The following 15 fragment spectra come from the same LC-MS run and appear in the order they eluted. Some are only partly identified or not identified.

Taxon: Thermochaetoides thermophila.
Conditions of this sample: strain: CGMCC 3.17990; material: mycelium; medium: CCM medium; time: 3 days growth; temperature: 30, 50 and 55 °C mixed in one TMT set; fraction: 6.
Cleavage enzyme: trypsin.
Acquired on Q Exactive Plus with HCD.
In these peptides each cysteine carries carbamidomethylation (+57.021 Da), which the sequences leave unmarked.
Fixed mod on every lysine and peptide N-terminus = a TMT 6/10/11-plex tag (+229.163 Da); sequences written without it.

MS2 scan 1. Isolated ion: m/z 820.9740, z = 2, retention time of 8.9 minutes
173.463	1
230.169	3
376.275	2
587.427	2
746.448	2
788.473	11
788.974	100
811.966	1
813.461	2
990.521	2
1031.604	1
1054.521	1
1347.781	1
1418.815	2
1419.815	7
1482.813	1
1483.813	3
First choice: KGGMAQM(+15.99)SK
Chance of being right: 0.90
Precursor error: -1.4 ppm
Peak assignments: 788.974 precursor-CH4SO++, 230.169 cleaved tag, 990.521 y8-CH4SO, 587.427 b1, 376.275 y1, 1031.604 b6, 1054.521 y8, 811.966 precursor-H2O++

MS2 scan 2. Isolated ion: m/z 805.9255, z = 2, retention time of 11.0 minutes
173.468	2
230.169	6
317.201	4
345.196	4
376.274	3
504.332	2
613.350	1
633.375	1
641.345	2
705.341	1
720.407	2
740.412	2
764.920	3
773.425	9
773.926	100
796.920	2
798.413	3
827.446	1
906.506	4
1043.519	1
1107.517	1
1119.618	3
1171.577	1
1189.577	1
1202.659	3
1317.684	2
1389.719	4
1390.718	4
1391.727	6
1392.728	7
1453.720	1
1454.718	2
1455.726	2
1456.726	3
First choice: DM(+15.99)GGVVSSEQK
Chance of being right: 0.90
Precursor error: -1.4 ppm
Peak assignments: 773.926 precursor-CH4SO++, 230.169 cleaved tag, 906.506 y6, 317.201 a1, 345.196 b1, 1119.618 y9, 376.274 y1, 1202.659 y10-CH4SO, 796.920 precursor-H2O++, 504.332 y2, 740.412 b6-CH4SO, 720.407 y4, 641.345 b5-CH4SO, 633.375 y3, 1171.577 b10-CH4SO, 827.446 b7-CH4SO, 705.341 b5, 1043.519 b9-CH4SO, 1107.517 b9

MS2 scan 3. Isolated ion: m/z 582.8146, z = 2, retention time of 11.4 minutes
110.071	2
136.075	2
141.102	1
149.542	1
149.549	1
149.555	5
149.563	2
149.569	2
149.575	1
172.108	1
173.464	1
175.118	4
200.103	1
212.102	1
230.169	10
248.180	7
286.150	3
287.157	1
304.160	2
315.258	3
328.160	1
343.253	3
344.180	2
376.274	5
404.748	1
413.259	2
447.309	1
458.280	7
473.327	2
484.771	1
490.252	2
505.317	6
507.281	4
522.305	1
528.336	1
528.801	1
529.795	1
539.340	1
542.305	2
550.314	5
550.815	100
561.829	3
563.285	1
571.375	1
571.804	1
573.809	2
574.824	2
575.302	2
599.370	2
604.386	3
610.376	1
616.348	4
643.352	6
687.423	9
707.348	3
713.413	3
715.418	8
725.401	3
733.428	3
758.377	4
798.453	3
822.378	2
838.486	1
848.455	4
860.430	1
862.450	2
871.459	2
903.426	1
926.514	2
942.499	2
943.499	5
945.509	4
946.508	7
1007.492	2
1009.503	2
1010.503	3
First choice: IDTGVM(+15.99)QR
Chance of being right: 0.90
Precursor error: -2.1 ppm
Peak assignments: 550.815 precursor-CH4SO++, 230.169 cleaved tag, 687.423 a5, 715.418 b5, 458.280 b2, 643.352 y6-CH4SO, 175.118 y1, 616.348 b4, 758.377 y7-CH4SO, 315.258 a1, 707.348 y6, 343.253 b1, 286.150 y2-NH3, 798.453 b6-CH4SO, 573.809 precursor-H2O++, 862.450 b6, 822.378 y7, 926.514 b7-CH4SO, 542.305 y5-CH4SO

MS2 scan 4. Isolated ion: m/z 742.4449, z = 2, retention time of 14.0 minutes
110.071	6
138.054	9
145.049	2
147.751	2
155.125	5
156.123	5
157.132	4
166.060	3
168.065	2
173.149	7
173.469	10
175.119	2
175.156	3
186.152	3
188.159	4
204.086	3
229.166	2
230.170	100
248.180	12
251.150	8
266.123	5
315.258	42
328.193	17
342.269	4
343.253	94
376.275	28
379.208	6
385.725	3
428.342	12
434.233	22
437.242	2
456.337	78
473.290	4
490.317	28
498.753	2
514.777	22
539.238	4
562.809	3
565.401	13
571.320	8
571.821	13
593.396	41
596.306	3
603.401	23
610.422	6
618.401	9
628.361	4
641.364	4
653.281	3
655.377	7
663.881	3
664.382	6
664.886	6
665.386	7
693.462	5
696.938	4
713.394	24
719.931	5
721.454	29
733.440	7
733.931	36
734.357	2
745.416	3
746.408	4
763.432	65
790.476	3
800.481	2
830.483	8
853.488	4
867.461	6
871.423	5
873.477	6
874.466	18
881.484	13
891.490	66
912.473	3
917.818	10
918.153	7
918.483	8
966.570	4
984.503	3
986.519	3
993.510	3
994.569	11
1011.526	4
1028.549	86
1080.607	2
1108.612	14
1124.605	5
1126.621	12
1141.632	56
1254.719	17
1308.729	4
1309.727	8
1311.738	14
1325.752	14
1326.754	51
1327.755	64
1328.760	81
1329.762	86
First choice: IIHQCLNK
Chance of being right: 0.99
Precursor error: +0.4 ppm
Peak assignments: 230.170 cleaved tag, 343.253 b1, 1028.549 y6, 456.337 b2, 891.490 y5, 763.432 y4, 1141.632 y7, 315.258 a1, 593.396 b3, 733.931 precursor-NH3++, 721.454 b4, 490.317 y2, 376.275 y1, 603.401 y3, 514.777 y6++, 874.466 y5-NH3, 1108.612 b7, 881.484 b5, 565.401 a3, 428.342 a2, 994.569 b6, 251.150 int. IH, 571.320 y7++, 733.440 precursor-H2O++, 379.208 int. IHQ, 110.071 imm. H, 693.462 a4, 266.123 int. HQ, 1124.605 y7-NH3, 853.488 a5, 539.238 int. IHQC, 746.408 y4-NH3, 473.290 y2-NH3, 966.570 a6, 1011.526 y6-NH3, 562.809 y7-NH3++, 745.416 y4-H2O

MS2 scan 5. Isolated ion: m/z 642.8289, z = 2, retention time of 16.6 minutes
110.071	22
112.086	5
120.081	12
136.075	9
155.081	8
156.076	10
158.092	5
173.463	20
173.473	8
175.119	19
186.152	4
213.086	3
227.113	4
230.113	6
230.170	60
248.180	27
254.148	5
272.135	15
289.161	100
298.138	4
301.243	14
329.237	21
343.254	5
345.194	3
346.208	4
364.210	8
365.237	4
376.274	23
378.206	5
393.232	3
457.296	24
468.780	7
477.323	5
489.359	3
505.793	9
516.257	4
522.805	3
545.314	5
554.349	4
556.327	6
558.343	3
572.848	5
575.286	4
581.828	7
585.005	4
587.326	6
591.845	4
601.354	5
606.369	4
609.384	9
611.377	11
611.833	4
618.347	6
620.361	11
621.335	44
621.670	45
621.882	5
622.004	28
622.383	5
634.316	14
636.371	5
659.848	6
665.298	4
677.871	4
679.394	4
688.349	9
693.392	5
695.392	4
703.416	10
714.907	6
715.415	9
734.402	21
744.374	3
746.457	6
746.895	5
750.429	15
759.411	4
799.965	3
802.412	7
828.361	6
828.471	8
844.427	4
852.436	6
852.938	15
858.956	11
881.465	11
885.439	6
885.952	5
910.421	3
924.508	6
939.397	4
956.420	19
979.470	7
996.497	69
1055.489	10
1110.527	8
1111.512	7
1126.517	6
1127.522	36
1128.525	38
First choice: VQYNFDNR
Chance of being right: 0.99
Precursor error: -2.2 ppm
Peak assignments: 289.161 y2, 996.497 b6, 230.170 cleaved tag, 457.296 b2, 329.237 b1, 734.402 b4, 175.119 y1, 956.420 y7, 272.135 y2-NH3, 301.243 a1, 634.316 precursor-NH3++, 120.081 imm. F, 881.465 b5, 620.361 b3, 136.075 imm. Y, 979.470 b6-NH3, 828.361 y6, 112.086 imm. R-NH3, 158.092 y1-NH3, 939.397 y7-NH3, 665.298 y5

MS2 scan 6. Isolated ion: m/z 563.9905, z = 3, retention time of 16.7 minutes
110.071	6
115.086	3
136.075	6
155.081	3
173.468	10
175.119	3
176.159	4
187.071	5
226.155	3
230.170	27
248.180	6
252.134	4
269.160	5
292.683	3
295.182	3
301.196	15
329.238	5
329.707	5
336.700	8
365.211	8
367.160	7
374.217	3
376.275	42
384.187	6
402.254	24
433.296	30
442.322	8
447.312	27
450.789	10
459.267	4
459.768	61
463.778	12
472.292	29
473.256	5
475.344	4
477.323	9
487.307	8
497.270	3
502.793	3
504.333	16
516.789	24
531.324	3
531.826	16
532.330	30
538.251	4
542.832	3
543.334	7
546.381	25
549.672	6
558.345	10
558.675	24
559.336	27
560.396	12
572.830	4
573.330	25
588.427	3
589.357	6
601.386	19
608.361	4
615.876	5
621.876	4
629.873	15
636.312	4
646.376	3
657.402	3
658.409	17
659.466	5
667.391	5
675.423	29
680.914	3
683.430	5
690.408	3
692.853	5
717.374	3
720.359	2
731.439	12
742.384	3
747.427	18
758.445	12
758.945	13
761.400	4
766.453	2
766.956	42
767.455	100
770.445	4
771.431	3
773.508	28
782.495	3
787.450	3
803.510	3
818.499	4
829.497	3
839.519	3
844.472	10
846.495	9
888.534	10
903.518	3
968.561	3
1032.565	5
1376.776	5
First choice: VIM(+15.99)TGVGEGPQK
Chance of being right: 0.99
Precursor error: -2.4 ppm
Peak assignments: 376.275 y1, 230.170 cleaved tag, 601.386 y3, 747.427 b5, 658.409 y4, 504.333 y2, 301.196 y3++, 844.472 y6, 846.495 b6, 442.322 b2, 487.307 y2-NH3, 589.357 b3, 683.430 b5-CH4SO, 329.707 y4++, 1032.565 b8, 329.238 b1, 818.499 a6, 903.518 b7, 690.408 b4, 787.450 y5, 292.683 y3-NH3++, 968.561 b8-CH4SO, 782.495 b6-CH4SO, 839.519 b7-CH4SO

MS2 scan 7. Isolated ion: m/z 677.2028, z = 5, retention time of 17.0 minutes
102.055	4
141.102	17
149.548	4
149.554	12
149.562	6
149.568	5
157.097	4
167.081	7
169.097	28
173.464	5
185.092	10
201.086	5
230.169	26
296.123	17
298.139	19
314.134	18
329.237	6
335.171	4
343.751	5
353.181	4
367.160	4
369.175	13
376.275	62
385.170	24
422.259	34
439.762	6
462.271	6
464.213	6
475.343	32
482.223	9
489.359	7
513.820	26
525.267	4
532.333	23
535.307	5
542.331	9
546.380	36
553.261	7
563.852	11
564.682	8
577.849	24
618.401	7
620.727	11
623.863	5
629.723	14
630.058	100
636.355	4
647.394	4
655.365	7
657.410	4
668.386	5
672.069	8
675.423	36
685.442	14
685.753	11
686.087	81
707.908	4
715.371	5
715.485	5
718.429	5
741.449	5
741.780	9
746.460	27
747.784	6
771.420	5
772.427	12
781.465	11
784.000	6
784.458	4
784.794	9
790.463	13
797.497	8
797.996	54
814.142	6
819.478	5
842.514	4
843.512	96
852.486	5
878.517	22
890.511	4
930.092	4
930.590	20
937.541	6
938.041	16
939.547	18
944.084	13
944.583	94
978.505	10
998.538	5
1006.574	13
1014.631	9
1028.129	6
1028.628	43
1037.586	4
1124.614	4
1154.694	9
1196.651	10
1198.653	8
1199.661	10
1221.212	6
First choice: KQPAEKPQPPVPAPSEAVPAEAVK
Chance of being right: 0.99
Precursor error: -2.0 ppm
Peak assignments: 630.058 b11+++, 843.512 y6, 944.583 b11++, 686.087 b13+++, 376.275 y1, 797.996 b8++, 1028.628 b13++, 546.380 y3, 675.423 y4, 422.259 y6++, 475.343 y2, 169.097 int. PA, 746.460 y5, 230.169 cleaved tag, 385.170 int. APSE, 532.333 b8+++, 298.139 int. PAE, 314.134 int. PSE, 296.123 int. PSE-H2O, 141.102 int. PA-CO, 685.442 b6++, 790.463 b16+++, 369.175 int. PAEA, 185.092 int. PS, 482.223 int. PAPSE, 564.682 b9+++, 553.261 int. PAPSEA, 167.081 int. PS-H2O, 655.365 y11-NH3++, 814.142 b17+++, 462.271 int. PPVPA, 201.086 int. AE, 715.485 b2, 353.181 int. PAPS, 657.410 y4-H2O, 102.055 imm. E, 157.097 int. PS-CO

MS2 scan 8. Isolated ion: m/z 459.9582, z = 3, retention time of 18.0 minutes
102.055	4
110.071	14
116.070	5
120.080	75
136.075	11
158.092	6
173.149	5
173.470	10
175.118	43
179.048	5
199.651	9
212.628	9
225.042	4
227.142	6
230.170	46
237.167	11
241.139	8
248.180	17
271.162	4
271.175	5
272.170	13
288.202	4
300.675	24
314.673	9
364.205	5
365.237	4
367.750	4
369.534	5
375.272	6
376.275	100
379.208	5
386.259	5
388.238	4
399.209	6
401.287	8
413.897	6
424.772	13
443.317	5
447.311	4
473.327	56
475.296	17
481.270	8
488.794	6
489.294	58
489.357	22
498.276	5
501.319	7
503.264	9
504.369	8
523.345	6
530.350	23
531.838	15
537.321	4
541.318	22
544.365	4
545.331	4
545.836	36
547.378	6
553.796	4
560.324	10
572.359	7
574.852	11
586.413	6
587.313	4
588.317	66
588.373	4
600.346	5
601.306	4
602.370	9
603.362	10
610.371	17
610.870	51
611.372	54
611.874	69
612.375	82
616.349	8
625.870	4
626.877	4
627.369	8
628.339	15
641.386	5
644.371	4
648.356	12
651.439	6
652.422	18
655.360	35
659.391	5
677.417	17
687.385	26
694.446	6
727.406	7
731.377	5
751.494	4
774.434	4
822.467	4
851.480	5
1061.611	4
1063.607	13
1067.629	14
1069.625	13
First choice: FKNELIR
Chance of being right: 0.75
Other candidates: FKNEIIR - 0.25
The sequence fits with Ile and with Leu.
Peak assignments (best match): 120.080 imm. F, 489.294 b4++, 230.170 cleaved tag, 175.118 y1, 545.836 b5++, 424.772 b3++, 401.287 y3, 501.319 y6++, 158.092 y1-NH3, 271.175 y2-NH3, 367.750 b2++, 644.371 y5, 288.202 y2, 102.055 imm. E, 537.321 b5-NH3++

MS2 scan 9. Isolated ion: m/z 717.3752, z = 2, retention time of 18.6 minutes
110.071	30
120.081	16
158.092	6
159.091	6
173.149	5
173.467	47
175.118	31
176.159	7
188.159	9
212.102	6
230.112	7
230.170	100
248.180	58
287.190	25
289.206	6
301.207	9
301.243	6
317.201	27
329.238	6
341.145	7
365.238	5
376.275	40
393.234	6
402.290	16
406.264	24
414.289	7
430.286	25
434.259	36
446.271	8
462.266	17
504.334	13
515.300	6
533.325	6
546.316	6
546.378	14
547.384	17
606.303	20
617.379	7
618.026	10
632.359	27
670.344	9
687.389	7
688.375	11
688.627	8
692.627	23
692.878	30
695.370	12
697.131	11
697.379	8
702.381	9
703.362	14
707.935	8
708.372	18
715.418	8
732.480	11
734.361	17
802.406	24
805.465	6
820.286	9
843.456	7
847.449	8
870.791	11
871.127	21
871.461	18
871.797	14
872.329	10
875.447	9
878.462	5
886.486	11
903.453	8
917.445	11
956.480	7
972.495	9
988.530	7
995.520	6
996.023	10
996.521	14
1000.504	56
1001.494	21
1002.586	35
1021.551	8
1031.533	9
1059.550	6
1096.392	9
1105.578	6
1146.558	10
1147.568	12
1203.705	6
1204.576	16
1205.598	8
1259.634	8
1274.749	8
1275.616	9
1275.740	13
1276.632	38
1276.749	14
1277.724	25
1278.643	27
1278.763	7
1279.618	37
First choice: GFPTPNESSLR
Chance of being right: 0.90
Precursor error: -10.8 ppm
Peak assignments: 230.170 cleaved tag, 1000.504 y9, 434.259 b2, 175.118 y1, 632.359 b4, 287.190 b1, 802.406 y7, 406.264 a2, 708.372 precursor-H2O++, 462.266 y4, 120.081 imm. F, 1147.568 y10, 1146.558 b9, 972.495 b7, 903.453 y8, 1259.634 b10, 341.145 int. PNE, 843.456 b6, 158.092 y1-NH3

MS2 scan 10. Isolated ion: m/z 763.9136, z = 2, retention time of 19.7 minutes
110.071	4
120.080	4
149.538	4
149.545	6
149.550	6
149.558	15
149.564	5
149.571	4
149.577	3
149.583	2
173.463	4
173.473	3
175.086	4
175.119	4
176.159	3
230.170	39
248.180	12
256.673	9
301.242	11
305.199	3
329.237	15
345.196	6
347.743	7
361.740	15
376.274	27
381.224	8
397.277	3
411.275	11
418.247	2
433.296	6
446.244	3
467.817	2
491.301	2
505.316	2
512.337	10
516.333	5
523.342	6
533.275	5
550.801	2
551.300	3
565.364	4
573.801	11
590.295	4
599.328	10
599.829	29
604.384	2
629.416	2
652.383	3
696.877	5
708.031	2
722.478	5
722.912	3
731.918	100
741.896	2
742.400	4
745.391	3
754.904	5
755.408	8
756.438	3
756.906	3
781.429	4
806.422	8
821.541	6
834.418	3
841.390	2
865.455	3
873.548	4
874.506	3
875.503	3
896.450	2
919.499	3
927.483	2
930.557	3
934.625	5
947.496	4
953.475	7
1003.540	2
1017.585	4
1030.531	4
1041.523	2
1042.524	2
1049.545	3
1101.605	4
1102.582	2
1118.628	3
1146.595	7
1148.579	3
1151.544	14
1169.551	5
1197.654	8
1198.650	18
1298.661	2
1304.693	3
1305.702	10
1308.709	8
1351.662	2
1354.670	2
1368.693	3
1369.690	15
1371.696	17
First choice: DTSGPFLM(+15.99)GK
Chance of being right: 0.90
Precursor error: -5.9 ppm
Peak assignments: 731.918 precursor-CH4SO++, 230.170 cleaved tag, 376.274 y1, 806.422 a6, 755.408 precursor-NH3++, 345.196 b1, 433.296 y2, 754.904 precursor-H2O++, 516.333 y3-CH4SO, 533.275 b3, 590.295 b4, 947.496 b7, 1030.531 b8-CH4SO, 120.080 imm. F, 1017.585 y8-CH4SO, 834.418 b6, 930.557 y7-CH4SO, 446.244 b2, 418.247 a2, 629.416 y4-CH4SO

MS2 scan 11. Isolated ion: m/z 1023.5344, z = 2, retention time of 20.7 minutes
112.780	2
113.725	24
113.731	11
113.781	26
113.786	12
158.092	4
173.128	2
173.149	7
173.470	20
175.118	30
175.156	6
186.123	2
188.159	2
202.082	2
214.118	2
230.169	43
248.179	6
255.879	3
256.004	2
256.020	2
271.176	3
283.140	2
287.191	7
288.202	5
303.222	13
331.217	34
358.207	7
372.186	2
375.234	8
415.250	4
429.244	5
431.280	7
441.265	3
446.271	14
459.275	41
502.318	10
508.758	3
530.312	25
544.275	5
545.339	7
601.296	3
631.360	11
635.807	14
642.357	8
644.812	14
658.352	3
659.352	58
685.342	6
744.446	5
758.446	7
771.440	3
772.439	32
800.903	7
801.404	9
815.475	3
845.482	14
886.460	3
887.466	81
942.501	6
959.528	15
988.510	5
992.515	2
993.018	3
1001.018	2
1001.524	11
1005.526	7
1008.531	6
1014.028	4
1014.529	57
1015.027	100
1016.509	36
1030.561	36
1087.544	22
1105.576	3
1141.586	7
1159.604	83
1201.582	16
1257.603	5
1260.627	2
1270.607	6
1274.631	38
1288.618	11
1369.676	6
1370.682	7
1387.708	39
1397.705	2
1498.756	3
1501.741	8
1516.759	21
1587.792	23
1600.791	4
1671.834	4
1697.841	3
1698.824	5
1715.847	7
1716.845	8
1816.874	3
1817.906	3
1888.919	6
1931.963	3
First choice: TQAEIDEANSVNVASLR
Chance of being right: 0.99
Precursor error: -2.4 ppm
Peak assignments: 1015.027 precursor-NH3++, 1159.604 y11, 887.466 b6, 659.352 b4, 1014.529 precursor-H2O++, 230.169 cleaved tag, 459.275 b2, 1274.631 y12, 1016.509 b7, 1030.561 y10, 331.217 b1, 772.439 b5, 175.118 y1, 530.312 b3, 1587.792 y15, 1087.544 b8, 1516.759 y14, 1201.582 b9, 959.528 y9, 845.482 y8, 446.271 y4, 303.222 a1, 1288.618 b10, 631.360 a4, 502.318 a3, 1716.845 y16 M+1, 375.234 y3, 642.357 y6-NH3, 1501.741 b12, 1370.682 b11-H2O M+1, 431.280 a2, 1141.586 y11-H2O, 358.207 y3-NH3, 545.339 y5, 758.446 y7, 1715.847 y16, 1270.607 b10-H2O, 942.501 y9-NH3, 1369.676 b11-H2O, 1698.824 y16-NH3, 429.244 y4-NH3, 1257.603 y12-NH3, 988.510 a7, 744.446 a5, 288.202 y2, 1600.791 b13, 1671.834 b14, 158.092 y1-NH3, 271.176 y2-NH3, 1498.756 y14-H2O, 441.265 b2-H2O, 1697.841 y16-H2O, 372.186 int. ANSV, 202.082 int. NS, 186.123 int. VN-CO, 214.118 int. VN, 1260.627 a10

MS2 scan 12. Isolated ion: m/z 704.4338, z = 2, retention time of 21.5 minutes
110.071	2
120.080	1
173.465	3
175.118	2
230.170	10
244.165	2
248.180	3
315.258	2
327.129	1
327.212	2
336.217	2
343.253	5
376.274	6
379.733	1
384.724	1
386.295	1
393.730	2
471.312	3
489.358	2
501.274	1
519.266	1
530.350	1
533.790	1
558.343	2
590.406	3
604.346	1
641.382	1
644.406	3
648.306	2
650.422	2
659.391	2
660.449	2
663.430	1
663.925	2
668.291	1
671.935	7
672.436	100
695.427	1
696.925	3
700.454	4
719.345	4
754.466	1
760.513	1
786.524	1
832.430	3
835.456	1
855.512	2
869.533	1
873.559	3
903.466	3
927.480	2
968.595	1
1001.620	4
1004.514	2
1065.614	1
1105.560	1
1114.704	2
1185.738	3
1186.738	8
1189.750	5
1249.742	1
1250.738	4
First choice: LQSM(+15.99)ITLK
Chance of being right: 0.90
Precursor error: -3.0 ppm
Peak assignments: 672.436 precursor-CH4SO++, 230.170 cleaved tag, 376.274 y1, 343.253 b1, 1001.620 y7-CH4SO, 471.312 b2, 590.406 y3, 873.559 y6-CH4SO, 489.358 y2, 855.512 b6-CH4SO, 558.343 b3, 315.258 a1, 695.427 precursor-H2O++, 641.382 b4-CH4SO, 1065.614 y7, 968.595 b7-CH4SO, 754.466 b5-CH4SO, 530.350 a3, 786.524 y5-CH4SO

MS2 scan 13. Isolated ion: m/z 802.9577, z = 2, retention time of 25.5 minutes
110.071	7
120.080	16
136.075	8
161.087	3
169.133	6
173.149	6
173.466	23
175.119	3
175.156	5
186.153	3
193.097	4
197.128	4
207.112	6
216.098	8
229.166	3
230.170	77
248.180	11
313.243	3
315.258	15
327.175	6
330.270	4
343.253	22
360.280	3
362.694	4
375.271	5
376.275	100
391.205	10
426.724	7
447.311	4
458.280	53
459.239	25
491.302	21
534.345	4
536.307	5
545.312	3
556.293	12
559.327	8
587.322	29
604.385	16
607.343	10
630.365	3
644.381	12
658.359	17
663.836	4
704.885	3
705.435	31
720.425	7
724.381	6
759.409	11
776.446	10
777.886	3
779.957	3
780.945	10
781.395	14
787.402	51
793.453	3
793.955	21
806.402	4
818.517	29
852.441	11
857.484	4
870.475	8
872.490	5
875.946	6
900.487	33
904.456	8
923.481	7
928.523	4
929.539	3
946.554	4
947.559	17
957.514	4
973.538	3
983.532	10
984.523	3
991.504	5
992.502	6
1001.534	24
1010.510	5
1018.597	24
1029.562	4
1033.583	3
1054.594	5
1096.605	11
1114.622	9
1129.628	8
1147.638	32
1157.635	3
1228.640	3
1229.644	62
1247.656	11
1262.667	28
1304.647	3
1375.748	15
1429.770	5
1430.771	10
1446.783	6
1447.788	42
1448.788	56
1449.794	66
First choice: LDEAELTLDK
Chance of being right: 0.99
Precursor error: -4.1 ppm
Peak assignments: 376.275 y1, 230.170 cleaved tag, 1229.644 b9, 458.280 b2, 787.402 b5, 900.487 b6, 1147.638 y8, 705.435 y4, 587.322 b3, 818.517 y5, 1262.667 y9, 1018.597 y7, 1001.534 b7, 343.253 b1, 793.955 precursor-H2O++, 491.302 y2, 947.559 y6, 658.359 b4, 604.385 y3, 315.258 a1, 759.409 a5, 1096.605 b8-H2O, 983.532 b7-H2O, 1114.622 b8, 559.327 a3, 1129.628 y8-H2O, 872.490 a6, 630.365 a4, 973.538 a7

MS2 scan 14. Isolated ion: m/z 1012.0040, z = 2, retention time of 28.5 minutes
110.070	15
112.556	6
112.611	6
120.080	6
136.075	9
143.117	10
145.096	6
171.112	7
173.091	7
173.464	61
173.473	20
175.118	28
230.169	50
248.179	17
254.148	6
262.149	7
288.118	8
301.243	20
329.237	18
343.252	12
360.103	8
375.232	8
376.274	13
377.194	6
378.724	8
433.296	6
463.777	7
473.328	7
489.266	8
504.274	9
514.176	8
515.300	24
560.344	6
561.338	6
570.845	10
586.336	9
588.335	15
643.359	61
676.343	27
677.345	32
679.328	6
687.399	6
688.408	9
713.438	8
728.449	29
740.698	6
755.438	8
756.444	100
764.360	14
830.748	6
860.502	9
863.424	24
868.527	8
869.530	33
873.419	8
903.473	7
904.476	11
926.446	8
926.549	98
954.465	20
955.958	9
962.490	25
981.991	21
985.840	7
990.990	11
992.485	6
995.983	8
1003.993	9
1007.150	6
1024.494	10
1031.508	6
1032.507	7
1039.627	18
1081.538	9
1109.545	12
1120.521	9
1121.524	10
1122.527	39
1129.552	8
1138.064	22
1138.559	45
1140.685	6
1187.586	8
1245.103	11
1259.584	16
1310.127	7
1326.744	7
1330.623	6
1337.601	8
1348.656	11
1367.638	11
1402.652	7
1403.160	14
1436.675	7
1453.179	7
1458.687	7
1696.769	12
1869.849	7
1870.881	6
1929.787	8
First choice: VCVVTDETVDGLEAMR
Chance of being right: 0.90
Precursor error: -1.5 ppm
Peak assignments: 230.169 cleaved tag, 175.118 y1, 676.343 y6, 301.243 a1, 329.237 b1, 588.335 b3, 1121.524 y10 M+1, 1120.521 y10, 873.419 y8-NH3, 489.266 b2, 903.473 b6, 1032.507 b7, 687.399 b4, 560.344 a3, 377.194 y3

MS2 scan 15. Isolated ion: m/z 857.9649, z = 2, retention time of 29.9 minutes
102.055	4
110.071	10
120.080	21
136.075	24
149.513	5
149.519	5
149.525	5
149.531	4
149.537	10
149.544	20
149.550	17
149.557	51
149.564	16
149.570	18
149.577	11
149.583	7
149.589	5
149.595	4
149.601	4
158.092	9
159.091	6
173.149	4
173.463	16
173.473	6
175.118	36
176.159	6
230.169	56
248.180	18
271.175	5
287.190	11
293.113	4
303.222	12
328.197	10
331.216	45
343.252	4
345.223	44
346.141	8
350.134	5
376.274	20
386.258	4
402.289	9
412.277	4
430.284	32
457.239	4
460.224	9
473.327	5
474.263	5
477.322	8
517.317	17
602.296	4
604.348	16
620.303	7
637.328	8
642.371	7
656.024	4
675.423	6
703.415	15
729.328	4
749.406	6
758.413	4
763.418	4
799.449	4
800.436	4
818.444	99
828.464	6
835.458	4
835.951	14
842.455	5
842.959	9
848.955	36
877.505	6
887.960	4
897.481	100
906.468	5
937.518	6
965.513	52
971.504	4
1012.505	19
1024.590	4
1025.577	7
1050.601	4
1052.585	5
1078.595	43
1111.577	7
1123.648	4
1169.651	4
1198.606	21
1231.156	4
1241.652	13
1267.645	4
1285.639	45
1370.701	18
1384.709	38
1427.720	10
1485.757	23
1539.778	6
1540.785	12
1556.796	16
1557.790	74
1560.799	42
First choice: TVSSVDFIYEGLR
Chance of being right: 0.99
Precursor error: +0.7 ppm
Peak assignments: 897.481 y7, 818.444 b6, 230.169 cleaved tag, 965.513 b7, 331.216 b1, 1285.639 y11, 345.223 y3, 1078.595 b8, 1384.709 y12, 175.118 y1, 848.955 precursor-H2O++, 430.284 b2, 136.075 imm. Y, 1198.606 y10, 120.080 imm. F, 1012.505 y8, 1370.701 b10, 517.317 b3, 604.348 b4, 703.415 b5, 1241.652 b9, 303.222 a1, 328.197 y3-NH3, 1427.720 b11, 158.092 y1-NH3, 402.289 a2, 637.328 y5, 620.303 y5-NH3, 1111.577 y9, 937.518 a7, 675.423 a5, 271.175 y2-NH3, 350.134 int. YEG, 474.263 y4, 800.436 b6-H2O, 457.239 y4-NH3, 293.113 int. YE, 1050.601 a8, 102.055 imm. E, 412.277 b2-H2O